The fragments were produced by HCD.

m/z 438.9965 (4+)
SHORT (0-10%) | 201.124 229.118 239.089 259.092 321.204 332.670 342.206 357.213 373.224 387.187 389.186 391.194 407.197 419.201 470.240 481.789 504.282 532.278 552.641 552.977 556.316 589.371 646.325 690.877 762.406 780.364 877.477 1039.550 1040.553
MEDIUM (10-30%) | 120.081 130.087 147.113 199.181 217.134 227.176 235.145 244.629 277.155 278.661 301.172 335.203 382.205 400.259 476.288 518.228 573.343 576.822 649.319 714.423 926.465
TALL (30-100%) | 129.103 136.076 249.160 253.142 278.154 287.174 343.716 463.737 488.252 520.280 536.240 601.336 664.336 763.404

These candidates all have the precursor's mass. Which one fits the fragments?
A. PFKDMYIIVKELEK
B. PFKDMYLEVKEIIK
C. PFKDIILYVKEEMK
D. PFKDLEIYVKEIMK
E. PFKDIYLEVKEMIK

C (PFKDIILYVKEEMK). Count the b and y ions that match: 6 for A, 6 for B, 21 for C, 11 for D and 11 for E.

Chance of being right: 99%
Fragment assignments:
- y8(2+), 520.280
- y1-H2O, 129.103
- Imm-Y, 136.076
- y7(2+), 463.737
- y6, 763.404
- y5, 664.336
- y4, 536.240
- y2, 278.154
- b4, 488.252
- b5, 601.336
- int(LY-CO), 249.160
- y7, 926.465
- b6, 714.423
- y1, 147.113
- int(LY), 277.155
- y4-H2O, 518.228
- y9(2+), 576.822
- y1-NH3, 130.087
- int(II-CO), 199.181
- b5(2+), 301.172
- a2, 217.134
- a5, 573.343
- b4(2+), 244.629
- Imm-F, 120.081
- int(II), 227.176
- y6(2+), 382.205
- y13(3+) M+1, 552.977
- y11(2+), 690.877
- b4-H2O, 470.240
- int(KDI), 357.213
- y3-H2O, 389.186
- y5-H2O, 646.325
- y8 M+1, 1040.553
- int(DI-CO), 201.124
- y8, 1039.550
- b3, 373.224
- y5(2+), 332.670
- y3, 407.197
- y13(3+), 552.641
- int(KEE), 387.187
- int(DII), 342.206
- int(DI), 229.118
- int(EE), 259.092
- int(FKDI), 504.282